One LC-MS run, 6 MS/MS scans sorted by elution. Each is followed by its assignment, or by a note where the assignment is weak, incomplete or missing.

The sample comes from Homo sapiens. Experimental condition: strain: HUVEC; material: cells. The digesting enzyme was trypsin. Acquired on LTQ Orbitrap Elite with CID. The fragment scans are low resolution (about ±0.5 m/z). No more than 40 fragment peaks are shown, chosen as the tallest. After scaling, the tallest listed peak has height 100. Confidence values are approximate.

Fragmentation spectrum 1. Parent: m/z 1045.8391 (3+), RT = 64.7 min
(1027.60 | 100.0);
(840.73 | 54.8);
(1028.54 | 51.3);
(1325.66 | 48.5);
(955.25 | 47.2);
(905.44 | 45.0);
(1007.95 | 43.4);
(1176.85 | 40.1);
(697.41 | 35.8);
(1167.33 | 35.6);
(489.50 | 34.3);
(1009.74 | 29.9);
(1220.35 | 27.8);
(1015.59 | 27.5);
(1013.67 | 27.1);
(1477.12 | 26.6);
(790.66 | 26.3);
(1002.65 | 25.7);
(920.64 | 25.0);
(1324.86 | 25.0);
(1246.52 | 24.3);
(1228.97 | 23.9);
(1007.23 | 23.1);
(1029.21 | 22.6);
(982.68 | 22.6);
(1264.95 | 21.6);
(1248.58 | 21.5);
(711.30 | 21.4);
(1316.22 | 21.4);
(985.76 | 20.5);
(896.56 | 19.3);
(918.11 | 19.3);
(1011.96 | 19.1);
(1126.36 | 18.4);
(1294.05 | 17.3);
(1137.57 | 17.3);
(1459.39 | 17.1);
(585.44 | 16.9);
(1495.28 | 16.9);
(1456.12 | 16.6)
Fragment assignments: y5 489.50; b7 697.41; y17-H2O^2 896.56; y17^2 905.44; y9 920.64; y18^2 955.25; a10 985.76; y19-H2O^2 1002.65; y10 1007.95; b10 1013.67; y21^2 1126.36; y22^2 1176.85; y23^2 1220.35; y12 1264.95; b14 1456.12; y28-H2O^2 1459.39; b29^2 1495.28
Call: TVASQPISTQTLVEGEN[+0.9840]DEQSSTDQASAIK (low); alternatively TVASQPISTQTLVEGENDEQ[+0.9840]SSTDQASAIK (very low); alternatively TVASQPISTQTLVEGENDEQSSTDQASAIK as its M+1 isotope (very low)

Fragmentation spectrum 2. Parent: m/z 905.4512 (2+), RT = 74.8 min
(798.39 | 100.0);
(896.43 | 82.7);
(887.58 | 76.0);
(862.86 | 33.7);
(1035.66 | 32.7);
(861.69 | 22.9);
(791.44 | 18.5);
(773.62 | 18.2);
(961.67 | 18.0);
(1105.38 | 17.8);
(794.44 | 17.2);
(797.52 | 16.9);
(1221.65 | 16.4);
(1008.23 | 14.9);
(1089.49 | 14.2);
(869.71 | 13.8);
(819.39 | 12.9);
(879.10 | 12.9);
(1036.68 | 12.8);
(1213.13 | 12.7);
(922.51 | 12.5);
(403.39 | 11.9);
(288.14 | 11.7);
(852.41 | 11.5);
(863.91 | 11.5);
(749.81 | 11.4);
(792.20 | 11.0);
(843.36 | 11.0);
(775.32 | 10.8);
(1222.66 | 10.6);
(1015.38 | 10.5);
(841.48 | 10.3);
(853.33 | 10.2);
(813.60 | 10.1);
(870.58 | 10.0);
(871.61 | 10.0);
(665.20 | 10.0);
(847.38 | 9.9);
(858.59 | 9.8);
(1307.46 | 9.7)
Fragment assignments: y2 288.14; y3 403.39; y5 665.20; y14^2 791.44; y6 794.44; b9 887.58; precursor-H2O^2 896.43; y7 922.51; b10 1015.38; y8 1035.66; y8 M+1 1036.68; y10 1221.65; y10 M+1 1222.66; b12 1307.46
Call: VQSGSESVIQEYVDLR as its M+1 isotope (moderate); alternatively VQ[+0.9840]SGSESVIQEYVDLR (very low)

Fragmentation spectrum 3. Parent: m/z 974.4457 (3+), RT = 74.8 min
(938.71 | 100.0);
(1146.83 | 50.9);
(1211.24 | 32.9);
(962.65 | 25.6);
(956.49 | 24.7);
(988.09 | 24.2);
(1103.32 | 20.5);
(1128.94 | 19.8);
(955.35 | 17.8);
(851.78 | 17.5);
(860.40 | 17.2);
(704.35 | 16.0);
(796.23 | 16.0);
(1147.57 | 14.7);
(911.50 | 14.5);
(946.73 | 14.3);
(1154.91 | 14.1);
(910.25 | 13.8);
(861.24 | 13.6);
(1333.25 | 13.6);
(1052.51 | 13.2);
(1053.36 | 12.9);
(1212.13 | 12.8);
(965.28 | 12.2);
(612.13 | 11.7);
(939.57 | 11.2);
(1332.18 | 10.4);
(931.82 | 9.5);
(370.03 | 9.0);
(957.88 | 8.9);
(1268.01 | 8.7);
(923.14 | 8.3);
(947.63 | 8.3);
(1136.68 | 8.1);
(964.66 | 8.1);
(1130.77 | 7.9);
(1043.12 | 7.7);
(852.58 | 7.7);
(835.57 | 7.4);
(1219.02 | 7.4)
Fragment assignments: b3-H2O 370.03; b5-H2O 612.13; y6 704.35; y15^2 796.23; y7 835.57; y16^2 860.40; y17^2 910.25; y26^3 931.82; y18^2 938.71; y8-NH3 955.35; y19^2 988.09; y20^2 1052.51; y21^2 or b10 1103.32; b22-H2O^2 1128.94; y10 1130.77; y22^2 1146.83; y23^2 1211.24; y24^2 1268.01; y25^2 1332.18
Call: Q[+0.9840]EELESTEVGVQGGAFEGTHMGPFVER (moderate); alternatively QEELESTEVGVQGGAFEGTHMGPFVER as its M+1 isotope (very low); alternatively QEELESTEVGVQ[+0.9840]GGAFEGTHMGPFVER (very low)

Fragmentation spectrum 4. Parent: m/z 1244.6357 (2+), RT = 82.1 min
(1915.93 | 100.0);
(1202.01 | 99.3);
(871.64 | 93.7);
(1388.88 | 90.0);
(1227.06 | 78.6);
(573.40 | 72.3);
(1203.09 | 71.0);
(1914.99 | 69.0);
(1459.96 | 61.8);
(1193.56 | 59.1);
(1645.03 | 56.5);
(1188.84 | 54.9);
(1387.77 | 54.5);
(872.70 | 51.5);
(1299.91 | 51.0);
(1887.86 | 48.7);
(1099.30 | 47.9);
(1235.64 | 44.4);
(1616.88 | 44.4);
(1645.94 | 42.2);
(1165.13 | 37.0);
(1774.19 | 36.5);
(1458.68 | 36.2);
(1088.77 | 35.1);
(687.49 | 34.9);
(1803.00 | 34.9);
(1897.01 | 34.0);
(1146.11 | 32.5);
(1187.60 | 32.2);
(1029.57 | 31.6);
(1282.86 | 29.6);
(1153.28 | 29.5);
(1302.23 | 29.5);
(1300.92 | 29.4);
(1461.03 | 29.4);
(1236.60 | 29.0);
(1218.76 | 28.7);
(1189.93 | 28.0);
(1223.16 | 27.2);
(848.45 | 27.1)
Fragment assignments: y5 573.40; y8 871.64; y8 M+1 872.70; b9 1029.57; y21^2 1165.13; y11 1188.84; y11 M+1 1189.93; b12-NH3 1282.86; b12 1299.91; b12 M+1 1300.92; y13 1387.77; y14 1458.68; b15 1616.88; y15 1645.03; y15 M+1 1645.94; y16 1774.19; y17 1887.86; b18-H2O 1897.01; b18 1914.99; b18 M+1 1915.93
Call: SALQSINEWAAQTTDGKLPEVTK as its M+1 isotope (high)
Modifications: none
Elemental formula: C108H175N29O38

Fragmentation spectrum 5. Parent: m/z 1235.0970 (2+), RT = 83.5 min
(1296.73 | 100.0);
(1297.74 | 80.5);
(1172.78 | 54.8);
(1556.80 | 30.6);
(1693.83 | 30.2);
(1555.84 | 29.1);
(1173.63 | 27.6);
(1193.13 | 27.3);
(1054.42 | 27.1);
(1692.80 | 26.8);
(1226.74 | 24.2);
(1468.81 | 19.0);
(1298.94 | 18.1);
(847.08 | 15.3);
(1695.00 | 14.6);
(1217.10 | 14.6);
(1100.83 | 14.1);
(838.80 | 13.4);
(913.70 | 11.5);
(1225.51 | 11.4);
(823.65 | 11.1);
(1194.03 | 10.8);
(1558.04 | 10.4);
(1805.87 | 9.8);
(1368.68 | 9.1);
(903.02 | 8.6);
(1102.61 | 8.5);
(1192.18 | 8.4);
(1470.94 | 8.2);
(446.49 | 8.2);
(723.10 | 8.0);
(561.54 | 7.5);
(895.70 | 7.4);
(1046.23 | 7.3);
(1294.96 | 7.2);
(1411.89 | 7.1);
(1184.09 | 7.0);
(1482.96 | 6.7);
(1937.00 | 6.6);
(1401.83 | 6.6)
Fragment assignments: y4 446.49; y5 561.54; y7 823.65; y15^2 847.08; b8-H2O 895.70; b8 913.70; y19^2 1054.42; y9 1100.83; y20-H2O^2 1102.61; b11 1172.78; b11 M+1 1173.63; precursor-H2O^2 1225.51; y11 1296.73; y11 M+1 1297.74; b13 1368.68; y12 1411.89; y13 1468.81; b14 1482.96; y14 1555.84; y14 M+1 1556.80; y15 1692.80; y15 M+1 1693.83; y16 1805.87; y17 1937.00
Call: FVDGLMIHSGDPVNYYVDTAVR as its M+1 isotope (high)
Modifications: none
Elemental formula: C111H166N28O34S

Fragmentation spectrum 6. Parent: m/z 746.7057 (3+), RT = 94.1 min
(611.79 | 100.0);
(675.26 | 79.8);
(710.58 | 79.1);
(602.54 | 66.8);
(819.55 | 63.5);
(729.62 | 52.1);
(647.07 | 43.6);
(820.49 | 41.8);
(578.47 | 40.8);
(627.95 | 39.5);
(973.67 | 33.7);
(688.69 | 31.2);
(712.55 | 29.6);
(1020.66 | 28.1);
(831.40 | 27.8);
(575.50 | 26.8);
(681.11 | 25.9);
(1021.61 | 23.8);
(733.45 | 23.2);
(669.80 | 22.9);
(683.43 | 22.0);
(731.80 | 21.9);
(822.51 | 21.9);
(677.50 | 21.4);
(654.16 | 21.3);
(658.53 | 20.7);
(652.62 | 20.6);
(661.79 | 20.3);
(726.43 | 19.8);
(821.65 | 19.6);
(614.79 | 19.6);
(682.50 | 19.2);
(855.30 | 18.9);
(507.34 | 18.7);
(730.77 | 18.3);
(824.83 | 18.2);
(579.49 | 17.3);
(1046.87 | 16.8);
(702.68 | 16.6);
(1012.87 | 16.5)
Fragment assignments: b9^2 507.34; y4 578.47; y4 M+1 579.49; y11^2 677.50; b12^2 710.58; y7 819.55; y7 M+1 820.49; b15^2 831.40; y17^2 1020.66; b18^2 1046.87
Call: VVPLNQSFQENYAGIFHFQ (low)